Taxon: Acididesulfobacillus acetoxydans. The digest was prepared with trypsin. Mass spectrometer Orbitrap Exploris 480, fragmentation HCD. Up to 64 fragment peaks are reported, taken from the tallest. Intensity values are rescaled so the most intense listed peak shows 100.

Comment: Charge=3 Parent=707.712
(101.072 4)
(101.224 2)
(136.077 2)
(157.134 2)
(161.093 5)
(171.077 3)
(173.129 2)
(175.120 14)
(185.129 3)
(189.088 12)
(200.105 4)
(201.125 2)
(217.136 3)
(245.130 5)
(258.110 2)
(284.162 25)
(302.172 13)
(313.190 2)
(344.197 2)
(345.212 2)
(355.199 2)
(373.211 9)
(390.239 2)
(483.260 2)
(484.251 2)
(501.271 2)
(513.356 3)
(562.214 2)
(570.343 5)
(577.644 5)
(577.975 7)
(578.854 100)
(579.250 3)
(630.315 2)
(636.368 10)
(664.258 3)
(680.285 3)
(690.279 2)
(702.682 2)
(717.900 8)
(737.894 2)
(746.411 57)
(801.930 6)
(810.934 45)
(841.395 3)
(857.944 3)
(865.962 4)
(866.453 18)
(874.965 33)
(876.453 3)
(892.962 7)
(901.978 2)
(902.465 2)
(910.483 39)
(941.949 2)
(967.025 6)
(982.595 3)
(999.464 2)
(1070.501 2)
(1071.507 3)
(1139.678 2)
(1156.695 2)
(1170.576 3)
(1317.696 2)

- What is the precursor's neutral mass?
  Subtract 1.00728 from the m/z and multiply the result by 3: 2120.114 Da.

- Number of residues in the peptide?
  Peptide length = 19 residues.

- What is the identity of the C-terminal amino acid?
  R (arginine).

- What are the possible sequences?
  TSLAQEGYDPVYGARPLKR
Confidence in the match: very strong

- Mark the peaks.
  101.072 → imm(Q)
136.077 → imm(Y)
157.134 → int. LA-CO
161.093 → a2
171.077 → b2-H2O
173.129 → int. SL-CO
175.120 → y1
185.129 → int. LA
189.088 → b2
200.105 → int. AQ
201.125 → int. SL
258.110 → int. QE
284.162 → b3-H2O
302.172 → b3
313.190 → int. LAQ
355.199 → b4-H2O
373.211 → b4
483.260 → b5-H2O
501.271 → b5
513.356 → y4
570.343 → y10-NH3^2+
578.854 → y10^2+
630.315 → b6
636.368 → y11^2+
717.900 → y12^2+
737.894 → y13-NH3^2+
746.411 → y13^2+
801.930 → y14-H2O^2+
810.934 → y14^2+
865.962 → y15-H2O^2+
866.453 → y15-NH3^2+
874.965 → y15^2+
910.483 → y16^2+
967.025 → y17^2+
1139.678 → y10-NH3
1156.695 → y10